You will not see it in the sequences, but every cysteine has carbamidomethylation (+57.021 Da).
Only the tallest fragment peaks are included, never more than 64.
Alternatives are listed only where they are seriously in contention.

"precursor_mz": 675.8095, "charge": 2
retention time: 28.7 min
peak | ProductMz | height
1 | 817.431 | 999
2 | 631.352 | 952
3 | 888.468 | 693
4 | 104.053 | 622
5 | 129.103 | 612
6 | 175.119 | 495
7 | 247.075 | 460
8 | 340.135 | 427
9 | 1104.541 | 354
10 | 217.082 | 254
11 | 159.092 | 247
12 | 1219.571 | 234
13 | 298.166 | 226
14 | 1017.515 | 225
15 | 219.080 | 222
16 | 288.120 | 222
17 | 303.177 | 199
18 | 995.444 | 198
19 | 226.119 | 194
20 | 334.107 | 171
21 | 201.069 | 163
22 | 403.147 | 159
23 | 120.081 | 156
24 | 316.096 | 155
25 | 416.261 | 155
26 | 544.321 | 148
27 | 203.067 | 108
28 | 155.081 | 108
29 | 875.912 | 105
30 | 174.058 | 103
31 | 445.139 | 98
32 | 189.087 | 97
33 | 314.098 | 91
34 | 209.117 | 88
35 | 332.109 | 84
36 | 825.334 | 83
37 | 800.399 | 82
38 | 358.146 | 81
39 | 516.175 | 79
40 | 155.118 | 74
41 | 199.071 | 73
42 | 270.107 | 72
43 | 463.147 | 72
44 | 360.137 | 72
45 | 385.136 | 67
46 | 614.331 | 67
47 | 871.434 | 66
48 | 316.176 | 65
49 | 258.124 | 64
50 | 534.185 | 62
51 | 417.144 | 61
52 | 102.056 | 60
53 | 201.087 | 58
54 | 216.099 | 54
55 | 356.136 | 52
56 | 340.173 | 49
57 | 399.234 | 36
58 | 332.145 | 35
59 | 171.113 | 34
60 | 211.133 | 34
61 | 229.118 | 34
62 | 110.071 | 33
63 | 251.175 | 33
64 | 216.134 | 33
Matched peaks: 102.056: immonium E, 104.053: immonium M, 159.092: immonium W, 175.119: y(1), 189.087: int(SE-28), 199.071: int(SE-18), 201.087: int(EA), 203.067: int(DS), 216.099: int(SQ), 217.082: int(SE), 219.080: a(2), 247.075: b(2), 258.124: int(AW), 270.107: int(SEA-18), 288.120: int(SEA), 303.177: y(2), 314.098: int(DSE-18), 316.096: b(3)-18, 316.176: y(5)^2+, 332.109: int(DSE), 334.107: b(3), 399.234: y(3)-17, 403.147: int(DSEA), 416.261: y(3), 445.139: b(4)-18, 463.147: b(4), 516.175: b(5)-18, 534.185: b(5), 544.321: y(4), 614.331: y(5)-17, 631.352: y(5), 800.399: y(6)-17, 817.431: y(6), 871.434: y(7)-17, 888.468: y(7), 1017.515: y(8), 1104.541: y(9), 1219.571: y(10)
Suggested sequence: MDSEAWSQLQR [very high, 99%]
PTMs: none
Formula: C56H87N17O20S
Precursor mass error: +0.8 ppm
Matched intensity: 73%
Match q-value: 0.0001
Protein: Peptidase, M20E (Gly-X carboxypeptidase) subfamily (MXAN_2289, Q1DA13)
Residues: 402-412
Observed mass: 1349.604 Da
Order not shown by the fragments: none

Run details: Species: Myxococcus xanthus DK 1622. Recorded for this sample: strain: DK1622 derivative. The proteins were cleaved with trypsin. Instrument used: Q Exactive.